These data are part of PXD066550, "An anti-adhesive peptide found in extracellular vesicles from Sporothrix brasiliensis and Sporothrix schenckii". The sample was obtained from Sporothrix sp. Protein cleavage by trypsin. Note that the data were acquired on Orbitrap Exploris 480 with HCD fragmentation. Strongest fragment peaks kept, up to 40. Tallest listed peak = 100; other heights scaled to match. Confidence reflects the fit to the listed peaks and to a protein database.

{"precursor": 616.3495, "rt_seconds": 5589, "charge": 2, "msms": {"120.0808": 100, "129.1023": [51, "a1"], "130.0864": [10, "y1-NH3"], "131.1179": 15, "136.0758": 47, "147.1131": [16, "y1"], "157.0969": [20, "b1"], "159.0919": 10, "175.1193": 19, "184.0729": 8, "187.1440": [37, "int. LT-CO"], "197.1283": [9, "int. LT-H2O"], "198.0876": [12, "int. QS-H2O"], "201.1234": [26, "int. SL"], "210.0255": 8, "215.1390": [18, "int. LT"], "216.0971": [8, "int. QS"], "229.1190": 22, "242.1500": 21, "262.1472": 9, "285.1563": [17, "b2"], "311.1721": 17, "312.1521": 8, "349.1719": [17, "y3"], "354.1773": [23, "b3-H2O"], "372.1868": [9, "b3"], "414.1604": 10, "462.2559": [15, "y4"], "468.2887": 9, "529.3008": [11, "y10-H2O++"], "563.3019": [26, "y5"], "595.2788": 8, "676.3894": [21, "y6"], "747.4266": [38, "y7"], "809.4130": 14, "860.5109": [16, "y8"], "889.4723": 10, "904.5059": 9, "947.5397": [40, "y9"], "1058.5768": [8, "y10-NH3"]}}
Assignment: [+43.0058]-LQSLALTLSDK (prob. 0.90)
Formula: C53H94N14O19
Monoisotopic mass: 1230.6820 Da
Precursor mass error: +2.0 ppm
Bond coverage: 9 of 10
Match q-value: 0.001
Residues the ladder does not order: S9-D10